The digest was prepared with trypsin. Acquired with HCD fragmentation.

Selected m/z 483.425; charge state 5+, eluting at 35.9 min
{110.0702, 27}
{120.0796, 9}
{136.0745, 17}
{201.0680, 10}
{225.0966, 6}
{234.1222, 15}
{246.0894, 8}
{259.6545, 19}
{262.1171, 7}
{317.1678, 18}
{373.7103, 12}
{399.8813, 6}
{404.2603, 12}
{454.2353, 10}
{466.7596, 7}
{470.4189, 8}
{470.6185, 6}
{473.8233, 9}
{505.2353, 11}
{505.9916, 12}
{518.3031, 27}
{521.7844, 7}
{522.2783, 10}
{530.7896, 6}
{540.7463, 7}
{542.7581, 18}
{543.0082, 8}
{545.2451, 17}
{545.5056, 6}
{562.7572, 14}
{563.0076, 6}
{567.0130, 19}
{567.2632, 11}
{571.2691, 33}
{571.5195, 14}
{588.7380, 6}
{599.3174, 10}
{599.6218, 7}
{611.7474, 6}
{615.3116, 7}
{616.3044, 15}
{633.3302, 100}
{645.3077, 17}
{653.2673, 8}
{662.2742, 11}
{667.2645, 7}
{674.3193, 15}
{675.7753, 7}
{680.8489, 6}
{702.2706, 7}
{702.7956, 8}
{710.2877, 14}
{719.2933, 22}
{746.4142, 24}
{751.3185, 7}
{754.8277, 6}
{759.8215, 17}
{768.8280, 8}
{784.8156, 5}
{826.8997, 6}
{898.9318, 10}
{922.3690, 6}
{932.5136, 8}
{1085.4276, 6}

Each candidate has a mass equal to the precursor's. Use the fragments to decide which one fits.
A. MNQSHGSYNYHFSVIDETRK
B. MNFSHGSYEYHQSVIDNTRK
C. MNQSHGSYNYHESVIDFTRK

Selected: B, MNFSHGSYEYHQSVIDNTRK. Matches among the b and y ions: 2 for A, 21 for B and 2 for C.

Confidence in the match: confident, 99%
Identified fragments: 110.07: Imm-H | 120.08: Imm-F | 136.07: Imm-Y | 225.10: internal-SH | 234.12: internal-NF-CO | 246.09: b2 | 259.65: y4++ | 262.12: internal-NF | 317.17: y5++ | 373.71: y6++ | 399.88: y10+++ | 404.26: y3 | 454.24: y11+++ | 466.76: y8++ | 518.30: y4 | 521.78: y9-H2O++ | 522.28: y9-NH3++ | 530.79: y9++ | 599.32: y10++ | 599.62: y15+++ | 616.30: y5-NH3 | 633.33: y5 | 645.31: y16+++ | 674.32: y17+++ | 680.85: y11++ | 746.41: y6 | 784.82: b13++ | 826.90: y13++ | 898.93: y15++ | 932.51: y8